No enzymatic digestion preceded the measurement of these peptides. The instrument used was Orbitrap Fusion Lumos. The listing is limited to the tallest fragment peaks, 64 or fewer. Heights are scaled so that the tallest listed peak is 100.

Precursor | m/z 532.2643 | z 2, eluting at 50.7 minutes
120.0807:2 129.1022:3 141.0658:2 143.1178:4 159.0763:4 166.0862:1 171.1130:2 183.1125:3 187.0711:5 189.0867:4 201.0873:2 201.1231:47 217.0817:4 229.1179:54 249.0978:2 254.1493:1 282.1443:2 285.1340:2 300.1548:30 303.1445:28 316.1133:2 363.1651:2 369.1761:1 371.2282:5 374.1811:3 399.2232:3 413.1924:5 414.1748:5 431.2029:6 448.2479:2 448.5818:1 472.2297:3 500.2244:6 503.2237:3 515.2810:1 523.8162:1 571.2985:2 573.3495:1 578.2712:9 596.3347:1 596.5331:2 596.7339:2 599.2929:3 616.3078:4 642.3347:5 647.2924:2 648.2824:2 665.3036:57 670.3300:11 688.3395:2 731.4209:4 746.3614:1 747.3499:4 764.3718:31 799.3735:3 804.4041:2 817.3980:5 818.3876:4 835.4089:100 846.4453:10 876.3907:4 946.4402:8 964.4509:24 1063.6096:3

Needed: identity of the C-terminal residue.
Phenylalanine, written F.

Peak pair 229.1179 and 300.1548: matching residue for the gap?
Gap of 71.0369 observed, consistent with residue mass 71.0371 for alanine (A).

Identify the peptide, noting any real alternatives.
VEAVSFQHF, 0.99

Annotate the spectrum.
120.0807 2 imm. F
129.1022 3 n/a
141.0658 2 n/a
143.1178 4 AV-CO internal
159.0763 4 n/a
166.0862 1 y_1
171.1130 2 AV internal
183.1125 3 n/a
187.0711 5 n/a
189.0867 4 n/a
201.0873 2 EA internal
201.1231 47 a_2
217.0817 4 n/a
229.1179 54 b_2
249.0978 2 n/a
254.1493 1 n/a
282.1443 2 b_3-H2O
285.1340 2 y_2-H2O
300.1548 30 b_3
303.1445 28 y_2
316.1133 2 n/a
363.1651 2 SFQ internal
369.1761 1 n/a
371.2282 5 a_4
374.1811 3 n/a
399.2232 3 b_4
413.1924 5 y_3-H2O
414.1748 5 y_3-NH3
431.2029 6 y_3
448.2479 2 n/a
448.5818 1 n/a
472.2297 3 n/a
500.2244 6 SFQH internal
503.2237 3 n/a
515.2810 1 n/a
523.8162 1 n/a
571.2985 2 n/a
573.3495 1 n/a
578.2712 9 y_4
596.3347 1 n/a
596.5331 2 n/a
596.7339 2 n/a
599.2929 3 n/a
616.3078 4 n/a
642.3347 5 n/a
647.2924 2 y_5-H2O
648.2824 2 y_5-NH3
665.3036 57 y_5
670.3300 11 n/a
688.3395 2 n/a
731.4209 4 n/a
746.3614 1 y_6-H2O
747.3499 4 y_6-NH3
764.3718 31 y_6
799.3735 3 n/a
804.4041 2 n/a
817.3980 5 y_7-H2O
818.3876 4 y_7-NH3
835.4089 100 y_7
846.4453 10 n/a
876.3907 4 n/a
946.4402 8 y_8-H2O
964.4509 24 y_8
1063.6096 3 n/a

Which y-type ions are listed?
y1, y2, y3, y4, y5, y6, y7 and y8.

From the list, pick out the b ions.
b2, b3 and b4.